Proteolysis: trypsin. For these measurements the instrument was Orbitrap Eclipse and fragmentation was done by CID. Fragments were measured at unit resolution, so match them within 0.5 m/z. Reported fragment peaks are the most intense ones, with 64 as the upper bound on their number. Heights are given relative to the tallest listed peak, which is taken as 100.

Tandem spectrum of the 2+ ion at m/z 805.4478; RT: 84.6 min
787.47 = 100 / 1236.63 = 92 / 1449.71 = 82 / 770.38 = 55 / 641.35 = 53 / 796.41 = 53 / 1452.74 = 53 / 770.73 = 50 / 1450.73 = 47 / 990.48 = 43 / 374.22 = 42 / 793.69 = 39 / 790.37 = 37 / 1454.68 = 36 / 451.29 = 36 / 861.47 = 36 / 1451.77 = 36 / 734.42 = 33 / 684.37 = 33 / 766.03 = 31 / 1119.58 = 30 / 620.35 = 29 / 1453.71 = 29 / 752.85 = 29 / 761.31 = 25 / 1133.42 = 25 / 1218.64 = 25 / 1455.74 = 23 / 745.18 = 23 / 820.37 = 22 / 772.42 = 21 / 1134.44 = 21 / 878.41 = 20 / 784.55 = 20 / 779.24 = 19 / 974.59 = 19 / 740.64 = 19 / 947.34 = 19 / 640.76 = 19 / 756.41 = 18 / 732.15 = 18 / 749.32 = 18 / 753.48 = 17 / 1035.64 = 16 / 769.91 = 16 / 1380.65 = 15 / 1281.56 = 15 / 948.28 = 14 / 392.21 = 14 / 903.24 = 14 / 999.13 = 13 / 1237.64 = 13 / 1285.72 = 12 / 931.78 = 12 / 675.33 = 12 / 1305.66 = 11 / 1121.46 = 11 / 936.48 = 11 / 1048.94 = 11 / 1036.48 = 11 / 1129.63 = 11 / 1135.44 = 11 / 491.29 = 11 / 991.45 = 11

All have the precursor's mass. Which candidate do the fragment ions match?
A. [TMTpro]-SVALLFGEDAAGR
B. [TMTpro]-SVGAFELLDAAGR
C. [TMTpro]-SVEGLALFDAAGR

It's C: [TMTpro]-SVEGLALFDAAGR. b and y ions matched: 9 for A, 9 for B and 14 for C.

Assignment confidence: very high, 99%
Peak identities: y4 (374.22) | y7 (749.32) | y8 (820.37) | y10 (990.48) | y11 (1119.58) | y12 (1218.64) | b1 (392.21) | b2 (491.29) | b3 (620.35) | b5 (790.37) | b6 (861.47) | b7 (974.59) | b9 (1236.63) | b5-H2O (772.42) | precursor-H2O 2+ (796.41) | y10 isotope (991.45) | b9 isotope (1237.64)